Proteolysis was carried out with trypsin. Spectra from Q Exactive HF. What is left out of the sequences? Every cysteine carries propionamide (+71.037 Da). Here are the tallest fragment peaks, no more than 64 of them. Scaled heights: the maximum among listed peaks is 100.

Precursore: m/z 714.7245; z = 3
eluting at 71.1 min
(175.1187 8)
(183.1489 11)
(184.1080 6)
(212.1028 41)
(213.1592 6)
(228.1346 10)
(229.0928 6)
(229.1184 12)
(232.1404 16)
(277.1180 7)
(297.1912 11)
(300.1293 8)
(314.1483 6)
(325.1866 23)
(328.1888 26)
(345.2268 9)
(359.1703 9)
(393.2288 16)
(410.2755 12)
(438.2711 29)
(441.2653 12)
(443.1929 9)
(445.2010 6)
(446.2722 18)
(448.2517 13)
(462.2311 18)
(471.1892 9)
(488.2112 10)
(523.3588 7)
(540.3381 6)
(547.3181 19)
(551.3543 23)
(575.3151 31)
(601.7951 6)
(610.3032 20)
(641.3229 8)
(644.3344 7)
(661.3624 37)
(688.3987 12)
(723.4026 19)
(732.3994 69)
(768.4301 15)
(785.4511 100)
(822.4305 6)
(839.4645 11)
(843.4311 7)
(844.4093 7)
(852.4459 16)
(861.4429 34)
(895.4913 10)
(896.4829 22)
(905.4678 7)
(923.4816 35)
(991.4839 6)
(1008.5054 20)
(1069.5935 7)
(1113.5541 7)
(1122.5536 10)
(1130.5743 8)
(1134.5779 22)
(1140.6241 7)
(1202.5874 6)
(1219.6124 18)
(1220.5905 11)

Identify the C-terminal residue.
The residue is lysine (K).

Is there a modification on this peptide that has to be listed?
None to report.

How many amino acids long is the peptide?
Peptide length = 20 residues.

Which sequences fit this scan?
{"LDVLVNNAYAGVQPILNNSK": "very strong"}

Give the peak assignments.
462.2311 (y4), 575.3151 (y5), 688.3987 (y6), 785.4511 (y7), 393.2288 (y7++), 1069.5935 (y10), 1140.6241 (y11), 229.1184 (b2), 328.1888 (b3), 441.2653 (b4), 540.3381 (b5), 768.4301 (b7), 839.4645 (b8), 1130.5743 (b11), 445.2010 (y4-NH3), 895.4913 (y8-H2O), 896.4829 (y8-NH3), 448.2517 (y8-H2O++), 822.4305 (b8-NH3), 1113.5541 (b11-NH3), 228.1346 (AGV internal), 300.1293 (NNA internal)
Apparently also in the isolation window: PGGLLLGDEAPNFEANTTIGR/3 at m/z 714.70, with 175.1187 (y1), 212.1028 (b3), 232.1404 (y2), 325.1866 (b4), 345.2268 (y3), 438.2711 (b5), 446.2722 (y4), 547.3181 (y5), 551.3543 (b6), 661.3624 (y6), 723.4026 (b8), 732.3994 (y7), 852.4459 (b9), 861.4429 (y8), 923.4816 (b10), 1008.5054 (y9), 1122.5536 (y10), 1134.5779 (b12), 1219.6124 (y11)